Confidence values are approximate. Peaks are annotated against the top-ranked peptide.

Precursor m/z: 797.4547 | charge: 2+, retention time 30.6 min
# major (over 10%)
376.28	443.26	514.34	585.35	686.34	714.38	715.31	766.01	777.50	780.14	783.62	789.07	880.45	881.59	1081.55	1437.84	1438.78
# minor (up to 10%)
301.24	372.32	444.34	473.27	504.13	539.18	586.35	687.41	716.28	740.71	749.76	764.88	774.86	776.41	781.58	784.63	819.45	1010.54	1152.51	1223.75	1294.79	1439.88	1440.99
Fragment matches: y1 at 376.28 | y2 at 539.18 | y3 at 686.34 | y4 at 783.62 | y5 at 880.45 | b1 at 301.24 | b2 at 372.32 | b3 at 443.26 | b4 at 514.34 | b5 at 585.35 | b6 at 714.38 | b3 iso1 at 444.34 | y4 iso1 at 784.63
Candidate sequences:
  [TMT6plex]-AAAAAEPPFYK[TMT6plex]: 99%
Chemical formula: C70[13C]8H118N14[15N]2O19
Theoretical neutral mass: 1592.8968 Da
Precursor mass error: -1.2 ppm
Matched intensity: 35%
Source protein: Insulin receptor substrate 4 (IRS4, O14654)
Species: Homo sapiens
Cleavage: one end was not made by the enzyme

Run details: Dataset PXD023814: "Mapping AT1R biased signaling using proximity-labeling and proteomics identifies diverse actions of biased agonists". The specimen is from Homo sapiens. Sample details: material: cells (streptavidin-enriched proximity-labeled proteins); genotype: doxycycline-inducible AT1R-APEX overexpression; extract: biotin-streptavidin enrichment; method: TMT multiplexed labeling, Orbitrap. Protein digestion was performed with trypsin. Tandem mass spectra were obtained by CID. Fragments were measured at unit resolution, so match them within 0.5 m/z.